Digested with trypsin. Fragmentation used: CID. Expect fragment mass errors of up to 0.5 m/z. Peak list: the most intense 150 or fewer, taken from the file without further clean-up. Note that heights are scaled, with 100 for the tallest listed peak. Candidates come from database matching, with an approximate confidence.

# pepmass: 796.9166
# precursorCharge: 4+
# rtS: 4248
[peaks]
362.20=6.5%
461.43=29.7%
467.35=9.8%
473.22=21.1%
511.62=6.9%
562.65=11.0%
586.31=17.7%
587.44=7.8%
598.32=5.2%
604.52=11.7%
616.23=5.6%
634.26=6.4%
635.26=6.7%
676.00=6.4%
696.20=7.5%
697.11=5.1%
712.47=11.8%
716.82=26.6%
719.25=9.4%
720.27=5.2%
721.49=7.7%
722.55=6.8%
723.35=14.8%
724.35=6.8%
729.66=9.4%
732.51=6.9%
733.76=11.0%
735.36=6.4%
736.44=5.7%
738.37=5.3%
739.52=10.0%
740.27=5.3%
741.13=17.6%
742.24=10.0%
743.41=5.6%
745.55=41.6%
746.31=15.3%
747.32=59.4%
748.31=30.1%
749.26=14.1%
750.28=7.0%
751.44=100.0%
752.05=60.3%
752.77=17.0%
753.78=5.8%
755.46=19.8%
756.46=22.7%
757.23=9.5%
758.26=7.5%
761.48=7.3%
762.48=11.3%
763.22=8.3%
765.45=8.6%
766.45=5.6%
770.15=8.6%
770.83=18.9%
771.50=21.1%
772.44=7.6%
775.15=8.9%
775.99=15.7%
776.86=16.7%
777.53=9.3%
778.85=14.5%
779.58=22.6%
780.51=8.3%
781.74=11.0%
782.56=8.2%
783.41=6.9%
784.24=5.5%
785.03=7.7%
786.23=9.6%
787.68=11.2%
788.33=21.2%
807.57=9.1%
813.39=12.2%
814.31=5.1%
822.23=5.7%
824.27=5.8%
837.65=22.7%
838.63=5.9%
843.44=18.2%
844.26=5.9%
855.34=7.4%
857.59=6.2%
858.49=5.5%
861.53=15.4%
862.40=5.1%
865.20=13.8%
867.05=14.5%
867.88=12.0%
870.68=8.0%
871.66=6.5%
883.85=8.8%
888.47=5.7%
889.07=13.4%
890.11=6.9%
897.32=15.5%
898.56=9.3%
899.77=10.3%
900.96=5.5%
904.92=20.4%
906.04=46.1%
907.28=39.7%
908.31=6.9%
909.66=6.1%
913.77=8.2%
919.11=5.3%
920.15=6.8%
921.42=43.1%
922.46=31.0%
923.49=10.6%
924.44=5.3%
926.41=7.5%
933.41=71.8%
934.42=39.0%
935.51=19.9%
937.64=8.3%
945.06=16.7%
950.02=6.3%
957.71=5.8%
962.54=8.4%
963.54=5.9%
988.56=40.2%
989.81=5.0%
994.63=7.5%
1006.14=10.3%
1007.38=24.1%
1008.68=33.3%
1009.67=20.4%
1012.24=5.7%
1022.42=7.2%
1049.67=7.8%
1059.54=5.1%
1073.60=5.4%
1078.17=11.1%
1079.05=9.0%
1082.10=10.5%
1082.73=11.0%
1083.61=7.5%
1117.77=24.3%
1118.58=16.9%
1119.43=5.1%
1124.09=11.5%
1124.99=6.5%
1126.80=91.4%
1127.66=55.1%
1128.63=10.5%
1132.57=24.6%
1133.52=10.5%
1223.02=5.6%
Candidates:
1) RYGLGSLWPGSSLHTQFQFTPTHLGLQR	0.99
Mods: none; Formula: C146H218N42O39; Theoretical neutral mass: 3183.6366 Da; Matched intensity: 34%; Backbone bonds with an ion: 15 of 27; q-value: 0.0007; Neutral mass: 3183.637 Da; Order not shown by the fragments: R1-S6, G10-S11, T15-Q18, G25-R28
Fragment matches:
751.44,y20+++
1126.80,y20++
933.41,b8+
747.32,b7+
906.04,y15++
921.42,y8+
934.42,b8+ iso1
1008.68,b18++
922.46,y8+ iso1
748.31,b7+ iso1
1132.57,b20++
837.65,y14++
756.46,b14++
473.22,y4+
586.31,y5+
723.35,y6+
1078.17,y19++
1082.10,b19++
1006.14,y17++
467.35,b8++
962.54,y16++
587.44,y5+ iso1
1022.42,y9+
724.35,y6+ iso1
634.26,b6+
824.27,y7+